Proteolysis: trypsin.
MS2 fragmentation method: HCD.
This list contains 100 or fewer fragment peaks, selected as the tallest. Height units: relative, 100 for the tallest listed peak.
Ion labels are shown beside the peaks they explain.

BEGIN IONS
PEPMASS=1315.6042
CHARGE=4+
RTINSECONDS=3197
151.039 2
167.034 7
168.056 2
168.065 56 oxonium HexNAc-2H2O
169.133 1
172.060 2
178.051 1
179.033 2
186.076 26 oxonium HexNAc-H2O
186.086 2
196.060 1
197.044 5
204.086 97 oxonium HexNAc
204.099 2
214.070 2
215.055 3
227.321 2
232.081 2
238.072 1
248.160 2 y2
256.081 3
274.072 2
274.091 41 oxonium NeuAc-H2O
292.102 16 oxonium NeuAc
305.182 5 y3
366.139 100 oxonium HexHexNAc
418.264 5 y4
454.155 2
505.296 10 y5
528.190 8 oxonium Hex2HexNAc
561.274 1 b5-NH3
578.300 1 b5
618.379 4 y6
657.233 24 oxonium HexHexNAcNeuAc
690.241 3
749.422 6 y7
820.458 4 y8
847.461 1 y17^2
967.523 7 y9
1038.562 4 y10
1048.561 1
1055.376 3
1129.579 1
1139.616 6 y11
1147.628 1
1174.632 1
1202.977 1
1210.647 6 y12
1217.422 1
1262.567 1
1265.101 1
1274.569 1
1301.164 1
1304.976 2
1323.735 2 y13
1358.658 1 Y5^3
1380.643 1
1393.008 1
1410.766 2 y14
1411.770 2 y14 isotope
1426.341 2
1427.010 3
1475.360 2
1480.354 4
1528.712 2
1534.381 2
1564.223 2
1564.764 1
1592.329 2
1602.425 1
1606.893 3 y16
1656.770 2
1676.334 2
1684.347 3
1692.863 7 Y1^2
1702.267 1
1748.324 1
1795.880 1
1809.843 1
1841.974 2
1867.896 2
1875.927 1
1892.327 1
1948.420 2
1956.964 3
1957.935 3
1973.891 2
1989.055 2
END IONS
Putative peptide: QLAHQSN(+2075.73)STNIFFSPVSIATAFAMLSLGTK isolated at M+2
Probability: 90%
Modifications: an N-glycan of composition HexNAc4Hex6NeuAc1 on N7
Monoisotopic mass: 5256.3576 Da
Intensity explained: 79%
Bonds covered: 16 of 29
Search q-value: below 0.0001
Precursor neutral mass: 5258.388 Da (M+2 peak)
Residues the ladder does not order: Q1-Q5, S6-F13, P15-V16, T29-K30